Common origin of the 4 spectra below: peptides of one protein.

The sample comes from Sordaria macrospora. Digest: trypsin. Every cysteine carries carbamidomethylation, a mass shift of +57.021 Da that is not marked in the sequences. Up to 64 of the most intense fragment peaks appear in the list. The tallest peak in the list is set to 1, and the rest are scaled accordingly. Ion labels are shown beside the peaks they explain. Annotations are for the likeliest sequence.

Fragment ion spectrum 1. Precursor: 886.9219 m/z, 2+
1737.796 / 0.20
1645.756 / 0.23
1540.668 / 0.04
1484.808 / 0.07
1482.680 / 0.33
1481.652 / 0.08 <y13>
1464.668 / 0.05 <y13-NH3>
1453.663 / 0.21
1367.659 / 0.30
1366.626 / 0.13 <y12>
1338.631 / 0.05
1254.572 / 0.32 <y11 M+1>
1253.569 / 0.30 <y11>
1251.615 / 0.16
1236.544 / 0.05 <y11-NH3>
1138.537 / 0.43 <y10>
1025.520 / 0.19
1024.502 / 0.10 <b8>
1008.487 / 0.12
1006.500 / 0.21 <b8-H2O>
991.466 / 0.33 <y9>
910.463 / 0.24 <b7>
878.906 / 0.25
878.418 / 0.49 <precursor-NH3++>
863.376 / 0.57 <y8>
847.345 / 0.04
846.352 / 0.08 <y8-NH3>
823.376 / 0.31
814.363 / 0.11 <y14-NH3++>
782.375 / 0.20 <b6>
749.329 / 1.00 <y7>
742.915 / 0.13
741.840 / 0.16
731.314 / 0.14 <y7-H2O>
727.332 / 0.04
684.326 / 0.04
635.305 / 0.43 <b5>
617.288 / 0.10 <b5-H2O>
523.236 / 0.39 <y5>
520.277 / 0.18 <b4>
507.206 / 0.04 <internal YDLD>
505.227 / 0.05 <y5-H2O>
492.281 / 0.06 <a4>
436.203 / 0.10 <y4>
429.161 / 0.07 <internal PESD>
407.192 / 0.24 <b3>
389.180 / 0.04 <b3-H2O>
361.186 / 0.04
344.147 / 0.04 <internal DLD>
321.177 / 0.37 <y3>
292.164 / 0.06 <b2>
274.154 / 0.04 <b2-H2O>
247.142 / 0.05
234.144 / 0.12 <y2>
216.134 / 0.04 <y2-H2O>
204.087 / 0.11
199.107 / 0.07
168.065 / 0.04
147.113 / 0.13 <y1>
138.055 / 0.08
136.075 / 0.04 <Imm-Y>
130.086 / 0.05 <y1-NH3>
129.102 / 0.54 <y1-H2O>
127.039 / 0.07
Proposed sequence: KYDLDFKNPESDSSK
P(correct): 99%

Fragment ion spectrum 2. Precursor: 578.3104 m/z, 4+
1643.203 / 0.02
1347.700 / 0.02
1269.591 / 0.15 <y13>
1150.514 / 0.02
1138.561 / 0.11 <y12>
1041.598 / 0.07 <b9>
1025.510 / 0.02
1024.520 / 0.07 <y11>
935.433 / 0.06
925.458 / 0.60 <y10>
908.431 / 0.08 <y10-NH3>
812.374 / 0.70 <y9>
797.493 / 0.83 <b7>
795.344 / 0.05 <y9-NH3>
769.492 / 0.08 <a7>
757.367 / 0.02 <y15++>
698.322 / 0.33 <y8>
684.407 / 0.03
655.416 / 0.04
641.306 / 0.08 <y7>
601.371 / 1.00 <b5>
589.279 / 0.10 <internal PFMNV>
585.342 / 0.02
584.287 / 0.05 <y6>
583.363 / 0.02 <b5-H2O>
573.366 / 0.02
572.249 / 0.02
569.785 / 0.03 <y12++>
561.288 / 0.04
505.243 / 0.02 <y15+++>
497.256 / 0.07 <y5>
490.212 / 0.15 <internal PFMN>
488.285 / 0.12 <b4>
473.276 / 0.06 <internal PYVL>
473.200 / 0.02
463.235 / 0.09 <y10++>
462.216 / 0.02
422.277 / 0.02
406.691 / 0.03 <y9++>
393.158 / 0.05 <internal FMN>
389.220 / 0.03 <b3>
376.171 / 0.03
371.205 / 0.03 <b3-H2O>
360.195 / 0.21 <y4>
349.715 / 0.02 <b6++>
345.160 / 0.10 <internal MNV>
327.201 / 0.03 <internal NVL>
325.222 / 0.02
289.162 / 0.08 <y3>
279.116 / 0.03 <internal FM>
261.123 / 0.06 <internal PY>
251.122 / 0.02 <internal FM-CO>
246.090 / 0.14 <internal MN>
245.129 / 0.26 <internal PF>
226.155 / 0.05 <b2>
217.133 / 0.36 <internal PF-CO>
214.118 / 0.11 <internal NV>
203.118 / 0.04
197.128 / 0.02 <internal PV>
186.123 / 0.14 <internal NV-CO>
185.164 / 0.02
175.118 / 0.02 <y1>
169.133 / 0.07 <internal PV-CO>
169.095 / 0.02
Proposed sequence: KPYVLPVPFMNVLNGGSHAGGR
P(correct): 99%

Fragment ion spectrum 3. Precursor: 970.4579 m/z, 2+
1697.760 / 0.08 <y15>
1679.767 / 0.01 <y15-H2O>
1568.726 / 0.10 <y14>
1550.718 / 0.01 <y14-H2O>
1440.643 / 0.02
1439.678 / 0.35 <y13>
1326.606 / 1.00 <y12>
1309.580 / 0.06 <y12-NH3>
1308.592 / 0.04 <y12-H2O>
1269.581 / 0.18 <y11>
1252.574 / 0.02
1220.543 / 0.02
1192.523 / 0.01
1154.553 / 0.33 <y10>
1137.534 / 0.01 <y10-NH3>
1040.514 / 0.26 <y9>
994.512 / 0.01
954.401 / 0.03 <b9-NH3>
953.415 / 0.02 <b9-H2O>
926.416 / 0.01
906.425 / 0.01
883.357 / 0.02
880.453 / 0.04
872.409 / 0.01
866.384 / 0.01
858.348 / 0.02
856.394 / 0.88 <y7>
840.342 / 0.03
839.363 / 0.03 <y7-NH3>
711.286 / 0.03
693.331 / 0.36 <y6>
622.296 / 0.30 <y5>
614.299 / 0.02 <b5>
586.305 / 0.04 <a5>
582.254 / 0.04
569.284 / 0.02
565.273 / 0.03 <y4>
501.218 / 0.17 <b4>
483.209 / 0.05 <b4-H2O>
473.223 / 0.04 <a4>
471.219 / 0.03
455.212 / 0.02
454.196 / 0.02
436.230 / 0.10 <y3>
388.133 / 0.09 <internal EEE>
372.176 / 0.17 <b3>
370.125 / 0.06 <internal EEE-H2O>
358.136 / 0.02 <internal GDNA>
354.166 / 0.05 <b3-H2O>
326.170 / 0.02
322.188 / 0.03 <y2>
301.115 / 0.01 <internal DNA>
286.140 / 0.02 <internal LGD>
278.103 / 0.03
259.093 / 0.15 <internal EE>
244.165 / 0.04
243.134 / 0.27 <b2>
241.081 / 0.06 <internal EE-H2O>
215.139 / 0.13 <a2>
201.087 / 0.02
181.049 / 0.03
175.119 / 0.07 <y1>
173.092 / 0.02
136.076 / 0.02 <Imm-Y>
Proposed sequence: IEEELGDNAIYAGENFR
P(correct): 99%

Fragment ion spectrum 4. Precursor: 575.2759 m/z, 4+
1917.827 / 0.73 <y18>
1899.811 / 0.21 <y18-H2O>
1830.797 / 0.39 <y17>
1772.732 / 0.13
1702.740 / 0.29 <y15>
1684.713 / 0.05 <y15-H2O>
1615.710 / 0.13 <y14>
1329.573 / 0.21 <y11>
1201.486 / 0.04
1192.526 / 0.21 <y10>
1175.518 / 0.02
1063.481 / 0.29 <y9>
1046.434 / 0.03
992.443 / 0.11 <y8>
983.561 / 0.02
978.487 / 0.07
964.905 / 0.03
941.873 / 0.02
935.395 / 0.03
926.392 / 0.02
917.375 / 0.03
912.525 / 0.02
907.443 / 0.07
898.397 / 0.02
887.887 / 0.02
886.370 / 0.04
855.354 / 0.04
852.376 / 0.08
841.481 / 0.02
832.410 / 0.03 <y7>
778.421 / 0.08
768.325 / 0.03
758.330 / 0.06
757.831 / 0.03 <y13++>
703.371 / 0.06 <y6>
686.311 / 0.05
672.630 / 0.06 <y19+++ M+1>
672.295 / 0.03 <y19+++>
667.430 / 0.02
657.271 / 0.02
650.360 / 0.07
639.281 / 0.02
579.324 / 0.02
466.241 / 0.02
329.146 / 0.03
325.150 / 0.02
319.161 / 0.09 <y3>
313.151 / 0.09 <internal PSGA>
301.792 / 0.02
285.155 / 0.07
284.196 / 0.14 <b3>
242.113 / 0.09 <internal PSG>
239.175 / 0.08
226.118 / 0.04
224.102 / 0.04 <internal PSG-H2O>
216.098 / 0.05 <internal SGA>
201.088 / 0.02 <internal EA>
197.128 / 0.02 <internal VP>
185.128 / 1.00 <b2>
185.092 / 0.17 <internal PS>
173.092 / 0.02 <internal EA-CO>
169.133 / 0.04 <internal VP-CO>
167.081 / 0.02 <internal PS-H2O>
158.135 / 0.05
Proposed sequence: AIVPSGASTGQHEACELRDGDK
P(correct): 99%

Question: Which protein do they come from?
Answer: Enolase (SMACR_00379, A0A8S8ZQ61).

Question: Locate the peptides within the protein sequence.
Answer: AIVPSGASTGQHEACELRDGDK (33-54), KPYVLPVPFMNVLNGGSHAGGR (142-163), KYDLDFKNPESDSSK (259-273), IEEELGDNAIYAGENFR (417-433).

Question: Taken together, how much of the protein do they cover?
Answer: In residues: 76 of 438, or 17%.